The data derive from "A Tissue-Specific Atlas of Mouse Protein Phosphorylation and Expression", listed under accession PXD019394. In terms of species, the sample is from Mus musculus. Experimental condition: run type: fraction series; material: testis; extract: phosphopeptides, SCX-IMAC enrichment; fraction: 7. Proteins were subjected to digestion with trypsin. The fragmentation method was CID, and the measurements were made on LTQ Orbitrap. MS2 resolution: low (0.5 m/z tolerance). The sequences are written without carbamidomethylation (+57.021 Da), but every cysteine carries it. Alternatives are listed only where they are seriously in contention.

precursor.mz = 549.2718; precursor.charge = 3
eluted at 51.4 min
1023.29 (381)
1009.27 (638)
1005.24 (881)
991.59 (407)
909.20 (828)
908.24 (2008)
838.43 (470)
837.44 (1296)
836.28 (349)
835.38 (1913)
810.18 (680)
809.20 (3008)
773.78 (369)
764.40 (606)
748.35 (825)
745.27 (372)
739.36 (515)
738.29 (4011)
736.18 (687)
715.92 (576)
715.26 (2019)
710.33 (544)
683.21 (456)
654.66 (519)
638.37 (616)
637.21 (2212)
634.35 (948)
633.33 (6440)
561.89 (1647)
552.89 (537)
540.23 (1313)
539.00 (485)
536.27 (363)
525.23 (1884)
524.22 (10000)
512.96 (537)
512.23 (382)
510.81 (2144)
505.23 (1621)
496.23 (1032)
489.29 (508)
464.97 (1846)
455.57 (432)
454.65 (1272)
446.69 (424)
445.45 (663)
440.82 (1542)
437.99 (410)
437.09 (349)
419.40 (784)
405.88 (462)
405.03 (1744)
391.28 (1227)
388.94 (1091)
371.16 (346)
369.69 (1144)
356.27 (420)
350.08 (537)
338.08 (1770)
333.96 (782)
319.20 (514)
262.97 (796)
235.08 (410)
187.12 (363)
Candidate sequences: {"RT(+79.97)MASIPALLRT(+79.97)R": 0.80, "RTMAS(+79.97)IPALLRT(+79.97)R": 0.15}
Protein: L1 cell adhesion molecule (L1cam, Q684Q2) | Organism: Mus musculus | Neutral mass: 1644.794 Da
Fragment matches under the best match: 512.23 (y3), 738.29 (y5), 809.20 (y6), 745.27 (y12(2+)), 338.08 (b2), 235.08 (b3(2+)), 540.23 (b4), 837.44 (b7), 419.40 (b7(2+)), 908.24 (b8), 454.65 (b8(2+)), 371.16 (b3-98), 369.69 (y9(3+) or y5(2+)), 405.03 (y6(2+) or y7-98(2+)), 810.18 (y6 M+1), 838.43 (b7 M+1), 909.20 (b8 M+1)